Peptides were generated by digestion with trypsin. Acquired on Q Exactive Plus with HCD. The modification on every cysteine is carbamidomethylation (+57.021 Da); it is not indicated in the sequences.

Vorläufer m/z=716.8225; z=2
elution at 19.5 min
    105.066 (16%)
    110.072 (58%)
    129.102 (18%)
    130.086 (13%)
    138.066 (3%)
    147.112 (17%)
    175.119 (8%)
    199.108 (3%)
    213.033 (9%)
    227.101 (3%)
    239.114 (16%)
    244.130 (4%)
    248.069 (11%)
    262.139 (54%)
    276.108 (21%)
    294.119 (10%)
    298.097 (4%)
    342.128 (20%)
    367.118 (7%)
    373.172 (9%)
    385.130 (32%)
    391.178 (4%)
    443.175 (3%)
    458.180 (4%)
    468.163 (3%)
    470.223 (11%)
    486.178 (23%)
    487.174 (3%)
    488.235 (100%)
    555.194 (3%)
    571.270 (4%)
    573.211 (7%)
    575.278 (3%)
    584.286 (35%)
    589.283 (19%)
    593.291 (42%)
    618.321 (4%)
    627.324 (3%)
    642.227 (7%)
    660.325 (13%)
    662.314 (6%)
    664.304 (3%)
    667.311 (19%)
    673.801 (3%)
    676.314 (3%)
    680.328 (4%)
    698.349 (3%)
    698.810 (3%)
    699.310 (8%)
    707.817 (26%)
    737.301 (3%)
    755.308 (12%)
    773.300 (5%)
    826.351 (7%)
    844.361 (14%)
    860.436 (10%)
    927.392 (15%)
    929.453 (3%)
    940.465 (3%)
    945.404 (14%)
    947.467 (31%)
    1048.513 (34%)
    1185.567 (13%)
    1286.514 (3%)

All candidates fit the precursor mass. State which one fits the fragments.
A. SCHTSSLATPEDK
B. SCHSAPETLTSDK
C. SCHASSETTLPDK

The answer is A. Matched b and y ion counts: 18 for A, 8 for B and 8 for C.

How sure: near certain, 99%
Peaks accounted for:
147.112: y1
262.139: y2
391.178: y3
488.235: y4
589.283: y5
660.325: y6
860.436: y8
947.467: y9
1048.513: y10
1185.567: y11
593.291: y11^2
248.069: b2
385.130: b3
486.178: b4
573.211: b5
844.361: b8
945.404: b9
1286.514: b12
129.102: y1-H2O
130.086: y1-NH3
244.130: y2-H2O
373.172: y3-H2O
470.223: y4-H2O
571.270: y5-H2O
929.453: y9-H2O
584.286: y11-H2O^2
664.304: y12-H2O^2
367.118: b3-H2O
468.163: b4-H2O
555.194: b5-H2O
642.227: b6-H2O
755.308: b7-H2O
826.351: b8-H2O
927.392: b9-H2O
458.180: a4
707.817: precursor-H2O^2
199.108: int(TP)
227.101: int(PE)
239.114: int(HT)
298.097: int(CH)
342.128: int(PED)
443.175: int(TPED)
110.072: H immonium